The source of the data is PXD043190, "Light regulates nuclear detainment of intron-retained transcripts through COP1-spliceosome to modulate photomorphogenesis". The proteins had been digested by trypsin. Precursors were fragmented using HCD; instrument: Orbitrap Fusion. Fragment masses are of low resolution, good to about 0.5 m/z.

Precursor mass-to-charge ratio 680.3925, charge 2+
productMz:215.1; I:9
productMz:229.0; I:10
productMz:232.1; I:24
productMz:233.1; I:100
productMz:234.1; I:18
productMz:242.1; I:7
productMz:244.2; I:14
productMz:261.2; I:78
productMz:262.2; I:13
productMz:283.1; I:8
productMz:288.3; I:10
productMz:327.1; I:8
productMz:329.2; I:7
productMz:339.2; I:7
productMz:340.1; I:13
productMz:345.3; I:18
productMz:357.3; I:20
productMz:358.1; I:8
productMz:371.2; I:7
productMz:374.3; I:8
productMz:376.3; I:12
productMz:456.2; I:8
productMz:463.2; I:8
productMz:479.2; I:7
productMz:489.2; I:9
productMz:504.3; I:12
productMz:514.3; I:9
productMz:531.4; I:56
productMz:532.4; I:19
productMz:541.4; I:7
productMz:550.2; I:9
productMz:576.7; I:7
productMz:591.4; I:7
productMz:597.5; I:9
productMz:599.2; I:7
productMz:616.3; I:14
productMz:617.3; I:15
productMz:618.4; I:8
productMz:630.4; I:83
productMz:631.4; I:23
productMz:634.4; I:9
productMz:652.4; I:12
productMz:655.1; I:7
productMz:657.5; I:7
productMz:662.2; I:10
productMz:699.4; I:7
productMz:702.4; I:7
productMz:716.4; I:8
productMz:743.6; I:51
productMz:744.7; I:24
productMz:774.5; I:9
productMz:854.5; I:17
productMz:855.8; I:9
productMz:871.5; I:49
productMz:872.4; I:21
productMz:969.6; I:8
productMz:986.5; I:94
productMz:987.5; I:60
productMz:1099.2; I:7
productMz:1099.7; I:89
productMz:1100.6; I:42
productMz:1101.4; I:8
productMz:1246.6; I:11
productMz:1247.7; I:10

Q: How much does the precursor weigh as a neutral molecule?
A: 1358.770 Da. Working: subtract the proton mass 1.00728 from the m/z, then multiply by 2.

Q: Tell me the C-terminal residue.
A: Arginine (R).

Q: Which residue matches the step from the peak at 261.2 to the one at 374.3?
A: Between the peaks lies a gap of 113.1, matching leucine or isoleucine (L/I), for which the residue mass is 113.1.

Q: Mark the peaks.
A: y2 +GR = 232.1, y3 +L = 345.3, y4 +W = 531.4, y5 +V = 630.4, y6 +I = 743.6, y7 +Q = 871.5, y8 +D = 986.5, y9 +L = 1099.7, y10 +F = 1246.6, b2 +LF = 261.2, b3 +L = 374.3, b4 +D = 489.2, b5 +Q = 617.3, y2-NH3 = 215.1, y3-H2O = 327.1, y4-NH3 = 514.3, y7-NH3 = 854.5, y8-NH3 = 969.6, y9-H2O++ = 541.4, b2-NH3 = 244.2, a2 = 233.1, a6 = 702.4, y4 isotope = 532.4, b5 isotope = 618.4, y5 isotope = 631.4, y6 isotope = 744.7, y7 isotope = 872.4, y8 isotope = 987.5, y9 isotope = 1100.6, y10 isotope = 1247.7

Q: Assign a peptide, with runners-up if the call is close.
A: LFLDQIVWLGR, probability 99%

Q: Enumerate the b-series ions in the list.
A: b2, b3, b4 and b5.

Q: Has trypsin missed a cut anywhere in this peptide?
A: The peptide contains none.